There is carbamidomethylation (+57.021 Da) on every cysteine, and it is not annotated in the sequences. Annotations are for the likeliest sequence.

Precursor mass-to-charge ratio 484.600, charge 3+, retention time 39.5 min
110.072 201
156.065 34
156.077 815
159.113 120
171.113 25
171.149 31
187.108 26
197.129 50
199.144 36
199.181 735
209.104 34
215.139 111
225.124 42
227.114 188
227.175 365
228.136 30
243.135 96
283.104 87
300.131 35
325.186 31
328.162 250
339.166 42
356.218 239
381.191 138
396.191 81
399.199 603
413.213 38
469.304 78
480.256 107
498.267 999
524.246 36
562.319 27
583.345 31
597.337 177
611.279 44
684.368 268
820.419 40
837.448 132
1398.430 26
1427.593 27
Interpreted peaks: 156.077 = y1+, 227.114 = y2+, 328.162 = y3+, 399.199 = y4+, 498.267 = y5+, 597.337 = y6+, 684.368 = y7+, 227.175 = b2+, 356.218 = b3+, 469.304 = b4+, 583.345 = b5+, 209.104 = y2-H2O+, 381.191 = y4-H2O+, 480.256 = y5-H2O+, 837.448 = b8-H2O+, 199.181 = a2+, 159.113 = internal-SV-CO, 171.113 = internal-VA, 171.149 = internal-VV-CO, 187.108 = internal-SV, 199.144 = internal-VV, 215.139 = internal-IE-CO, 225.124 = internal-IE-H2O, 228.136 = internal-IN, 243.135 = internal-IE, 300.131 = internal-NGQ, 413.213 = internal-INGQ, 110.072 = imm H
Top candidate: IIEINGQSVVATAH - 99%
Modifications: none; Elemental formula: C63H106N18O21; Monoisotopic mass: 1450.7780 Da; Organism: Homo sapiens; Neutral mass: 1450.778 Da; Residues the ladder does not order: G6-Q7

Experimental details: Derived from Homo sapiens. The experiment used HCD for fragmentation.